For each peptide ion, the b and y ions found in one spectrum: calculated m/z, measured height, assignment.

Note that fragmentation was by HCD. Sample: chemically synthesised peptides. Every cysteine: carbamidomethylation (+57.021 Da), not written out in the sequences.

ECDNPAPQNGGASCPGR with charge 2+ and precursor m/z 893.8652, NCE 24
175.12 / 2 "y1"; 290.08 / 3 "b2"; 329.19 / 20 "y3"; 405.11 / 1 "b3"; 489.22 / 6 "y4";
519.15 / 11 "b4"; 550.75 / 11 "y11++"; 576.26 / 8 "y5"; 616.20 / 3 "b5"; 634.79 / 24 "y13++";
647.29 / 3 "y6"; 687.24 / 24 "b6"; 691.82 / 7 "y14++"; 704.31 / 4 "y7"; 749.33 / 2 "y15++";
761.34 / 12 "y8"; 875.38 / 9 "y9"; 912.35 / 2 "b8"; 1003.44 / 3 "y10"; 1026.39 / 2 "b9";
1100.49 / 100 "y11"; 1171.53 / 7 "y12"; 1211.47 / 1 "b12"; 1268.58 / 26 "y13"; 1298.51 / 1 "b13";
1382.62 / 2 "y14"; 1458.54 / 3 "b14"; 1497.65 / 2 "y15"

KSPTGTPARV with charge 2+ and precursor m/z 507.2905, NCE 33
118.09 / 18 "y1"; 216.13 / 15 "b2"; 272.17 / 2 "y5++"; 274.19 / 4 "y2"; 351.20 / 2 "y7++";
399.73 / 100 "y8++"; 442.28 / 12 "y4"; 443.24 / 14 "y9++"; 448.75 / 4 "b9++"; 543.32 / 4 "y5";
572.30 / 5 "b6"; 600.35 / 24 "y6"; 701.39 / 21 "y7"; 798.45 / 71 "y8"; 885.48 / 40 "y9"

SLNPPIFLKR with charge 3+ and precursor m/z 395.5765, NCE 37
175.12 / 68 "y1"; 201.12 / 29 "b2"; 282.19 / 3 "y4++"; 303.21 / 12 "y2"; 315.17 / 1 "b3";
338.73 / 4 "y5++"; 387.26 / 35 "y6++"; 416.30 / 17 "y3"; 435.78 / 23 "y7++"; 563.37 / 74 "y4";
676.45 / 39 "y5"; 773.50 / 100 "y6"

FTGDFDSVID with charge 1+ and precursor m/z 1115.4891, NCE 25
247.13 / 4 "y2"; 249.12 / 5 "b2"; 421.17 / 23 "b4"; 548.26 / 1 "y5"; 568.24 / 15 "b5";
683.27 / 50 "b6"; 695.32 / 4 "y6"; 770.30 / 32 "b7"; 867.37 / 3 "y8"; 869.37 / 100 "b8";
982.45 / 43 "b9"

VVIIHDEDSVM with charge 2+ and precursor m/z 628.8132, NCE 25
150.06 / 100 "y1"; 199.14 / 24 "b2"; 249.13 / 17 "y2"; 312.23 / 4 "b3"; 336.16 / 1 "y3";
425.31 / 1 "b4"; 461.24 / 2 "b8++"; 504.75 / 17 "b9++"; 554.29 / 2 "b10++"; 562.37 / 4 "b5";
677.40 / 3 "b6"; 806.44 / 3 "b7"; 832.31 / 2 "y7"; 921.47 / 8 "b8"; 945.40 / 3 "y8";
1008.50 / 47 "b9"; 1058.48 / 11 "y9"; 1107.57 / 16 "b10"; 1157.55 / 1 "y10"

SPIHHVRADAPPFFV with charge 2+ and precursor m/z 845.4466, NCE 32
118.09 / 4 "y1"; 185.09 / 11 "b2"; 265.15 / 24 "y2"; 435.24 / 23 "b4"; 507.27 / 13 "b9++";
509.28 / 15 "y4"; 542.79 / 33 "b10++"; 572.29 / 10 "b5"; 591.31 / 100 "b11++"; 606.33 / 71 "y5";
639.84 / 37 "b12++"; 671.36 / 7 "b6"; 696.86 / 14 "y12++"; 713.37 / 54 "b13++"; 786.91 / 27 "b14++";
1013.53 / 59 "b9"; 1019.53 / 12 "y9"; 1084.56 / 60 "b10"; 1118.60 / 22 "y10"; 1181.62 / 10 "b11";
1255.66 / 41 "y11"; 1392.72 / 13 "y12"; 1425.74 / 15 "b13"

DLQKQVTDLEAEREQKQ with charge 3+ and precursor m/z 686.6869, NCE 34
147.08 / 100 "y1"; 229.12 / 19 "b2"; 275.17 / 6 "y2"; 357.18 / 8 "b3"; 444.73 / 4 "y7++";
565.79 / 5 "y9++"; 613.33 / 10 "b5"; 673.83 / 6 "y11++"; 723.37 / 13 "y12++"; 787.39 / 8 "y13++";
817.42 / 7 "y6"; 828.42 / 5 "b14++"; 851.44 / 13 "y14++"; 888.45 / 15 "y7"; 928.47 / 7 "b8";
1017.50 / 11 "y8"; 1130.58 / 6 "y9"; 1346.65 / 5 "y11"; 1445.72 / 4 "y12"

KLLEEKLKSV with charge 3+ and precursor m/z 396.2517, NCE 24
118.09 / 12 "y1"; 205.12 / 18 "y2"; 223.65 / 3 "y4++"; 242.19 / 15 "b2"; 287.70 / 11 "y5++";
333.21 / 10 "y3"; 352.22 / 62 "y6++"; 355.27 / 5 "b3"; 371.23 / 3 "b6++"; 416.74 / 5 "y7++";
427.77 / 2 "b7++"; 446.30 / 30 "y4"; 473.28 / 57 "y8++"; 484.31 / 24 "b4"; 491.82 / 25 "b8++";
529.83 / 100 "y9++"; 535.33 / 15 "b9++"; 574.39 / 8 "y5"; 613.36 / 10 "b5"; 703.43 / 6 "y6";
741.45 / 7 "b6"; 832.48 / 13 "y7"; 854.53 / 6 "b7"; 945.56 / 3 "y8"

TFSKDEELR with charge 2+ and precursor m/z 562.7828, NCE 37
175.12 / 22 "y1"; 249.12 / 22 "b2"; 288.20 / 44 "y2"; 331.16 / 4 "y5++"; 336.16 / 3 "b3";
395.21 / 13 "y6++"; 417.25 / 12 "y3"; 438.72 / 21 "y7++"; 512.26 / 11 "y8++"; 546.29 / 42 "y4";
579.28 / 2 "b5"; 661.32 / 78 "y5"; 789.41 / 27 "y6"; 876.44 / 100 "y7"; 1023.51 / 4 "y8"

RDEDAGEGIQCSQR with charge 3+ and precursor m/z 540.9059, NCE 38
175.12 / 19 "y1"; 272.14 / 5 "b2"; 275.62 / 1 "y4++"; 294.12 / 2 "b5++"; 303.18 / 7 "y2";
322.64 / 3 "b6++"; 339.65 / 2 "y5++"; 387.16 / 2 "b7++"; 390.21 / 24 "y3"; 401.18 / 6 "b3";
415.67 / 2 "b8++"; 516.20 / 48 "b4"; 550.24 / 57 "y4"; 587.24 / 21 "b5"; 644.26 / 48 "b6";
678.30 / 95 "y5"; 773.31 / 25 "b7"; 791.38 / 7 "y6"; 830.33 / 100 "b8"; 848.40 / 18 "y7";
943.41 / 8 "b9"; 977.45 / 1 "y8"; 1071.47 / 2 "b10"